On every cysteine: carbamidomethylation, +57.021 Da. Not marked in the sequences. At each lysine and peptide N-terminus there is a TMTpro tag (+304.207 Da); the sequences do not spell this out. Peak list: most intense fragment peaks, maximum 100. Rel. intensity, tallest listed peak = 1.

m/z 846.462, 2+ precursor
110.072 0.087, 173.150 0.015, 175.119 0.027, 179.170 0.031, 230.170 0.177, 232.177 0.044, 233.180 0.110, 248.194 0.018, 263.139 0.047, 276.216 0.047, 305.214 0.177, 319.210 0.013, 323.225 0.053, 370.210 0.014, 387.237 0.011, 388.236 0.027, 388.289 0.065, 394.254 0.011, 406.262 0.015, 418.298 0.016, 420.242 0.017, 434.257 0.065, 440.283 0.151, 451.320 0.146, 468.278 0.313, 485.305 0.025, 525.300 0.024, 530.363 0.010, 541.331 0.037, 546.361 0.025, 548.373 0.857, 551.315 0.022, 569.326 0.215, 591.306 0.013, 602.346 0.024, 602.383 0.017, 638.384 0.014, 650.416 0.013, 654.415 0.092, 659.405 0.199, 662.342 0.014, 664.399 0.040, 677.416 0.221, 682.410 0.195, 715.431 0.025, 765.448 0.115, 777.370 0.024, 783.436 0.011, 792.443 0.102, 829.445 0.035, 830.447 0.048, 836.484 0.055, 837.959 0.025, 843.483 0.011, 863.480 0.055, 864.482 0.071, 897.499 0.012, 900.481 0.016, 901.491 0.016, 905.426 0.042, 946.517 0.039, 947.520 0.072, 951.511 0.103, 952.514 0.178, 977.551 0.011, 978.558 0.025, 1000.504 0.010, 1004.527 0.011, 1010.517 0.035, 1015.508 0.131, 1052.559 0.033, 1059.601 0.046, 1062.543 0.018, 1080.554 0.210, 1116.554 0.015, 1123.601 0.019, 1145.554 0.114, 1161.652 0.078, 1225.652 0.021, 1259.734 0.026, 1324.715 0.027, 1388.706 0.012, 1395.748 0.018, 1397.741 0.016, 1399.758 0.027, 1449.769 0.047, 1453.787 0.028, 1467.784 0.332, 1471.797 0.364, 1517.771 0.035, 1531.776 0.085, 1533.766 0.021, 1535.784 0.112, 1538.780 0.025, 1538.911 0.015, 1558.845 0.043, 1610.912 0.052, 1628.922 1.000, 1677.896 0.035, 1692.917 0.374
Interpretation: YTLM[Oxidation]ADEPK
Confidence: very high
Competing matches: none found
Modifications: oxidation on M4
Calculated monoisotopic mass: 1690.9097 Da
Matched intensity: 44%
Bond coverage: 8 of 8
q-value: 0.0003
Order not shown by the fragments: none
Ions assigned:
y1: 451.320
y2: 548.373
y3: 677.416
y4: 792.443
y5: 863.480
y6: 1010.517
y7: 1123.601
b1: 468.278
b2: 569.326
b3: 682.410
b4: 829.445
b5: 900.481
b6: 1015.508
y2-H2O: 530.363
y3-H2O: 659.405
y6-CH4SO: 946.517
y7-CH4SO: 1059.601
b2-H2O: 551.315
b3-H2O: 664.399
b4-CH4SO: 765.448
b5-CH4SO: 836.484
b6-CH4SO: 951.511
b7-CH4SO: 1080.554
a1: 440.283
a2: 541.331
a3: 654.415
tag ion: 305.214
b5 M+1: 901.491

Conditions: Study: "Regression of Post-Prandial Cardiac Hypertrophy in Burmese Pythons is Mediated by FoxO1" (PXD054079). Sampled organism(s): Python bivittatus. Protease: trypsin. Instrument = Q Exactive HF-X. Fragments with a clear isotope pattern were recalculated as singly charged ions.